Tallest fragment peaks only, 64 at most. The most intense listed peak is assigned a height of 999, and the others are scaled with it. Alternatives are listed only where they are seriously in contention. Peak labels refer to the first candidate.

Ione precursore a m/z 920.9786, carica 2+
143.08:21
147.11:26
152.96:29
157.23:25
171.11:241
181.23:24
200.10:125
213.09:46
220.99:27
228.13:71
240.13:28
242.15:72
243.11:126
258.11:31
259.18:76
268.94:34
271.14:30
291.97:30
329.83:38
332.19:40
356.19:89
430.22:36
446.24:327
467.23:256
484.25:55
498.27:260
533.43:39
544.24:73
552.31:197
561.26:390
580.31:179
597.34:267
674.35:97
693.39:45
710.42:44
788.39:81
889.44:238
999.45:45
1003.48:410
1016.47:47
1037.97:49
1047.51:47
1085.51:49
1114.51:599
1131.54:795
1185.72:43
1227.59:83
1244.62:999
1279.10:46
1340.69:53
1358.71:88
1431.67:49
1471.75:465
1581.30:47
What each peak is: y1 at 147.11, y3 at 332.19, y4 at 446.24, y5 at 561.26, y6 at 674.35, y7 at 788.39, y8 at 889.44, y9 at 1003.48, y10 at 1131.54, y11 at 1244.62, y13 at 1471.75, b2 at 171.11, b3 at 242.15, b5 at 484.25, b6 at 597.34, b7 at 710.42, y5-17 at 544.24, y10-17 at 1114.51, y11-17 at 1227.59, y12-17 at 1340.69, b5-17 at 467.23, b6-17 at 580.31, b7-17 at 693.39, AA internal at 143.08, AQ internal at 200.10, NL internal at 228.13, QN internal at 243.11, AAQ internal at 271.14, QNL internal at 356.19
Top hit: VAAQNLIQNTNIDNGQK
Probability correct: 99%
Chemical formula: C76H129N25O28; Monoisotopic mass: 1839.9439 Da; Error: -0.7 ppm; Protein match: Mediator of RNA polymerase II transcription subunit 29 (Med29, Q9DB91); Location: 76-92; Protein's organism: Mus musculus; Observed mass: 1839.943 Da; Stretches of unproven order: V1-A2, G15-Q16

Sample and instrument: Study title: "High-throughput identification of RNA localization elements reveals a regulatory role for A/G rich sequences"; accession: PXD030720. Derived from Mus musculus. Conditions of this sample: material: RNA pull-down eluate from differentiated neuronal cell lysate; extract: desthiobiotinylated RNA affinity purification. Cleaved with trypsin. For these measurements the instrument was Q Exactive HF. The software merged each recognised isotope cluster into one peak at charge 1.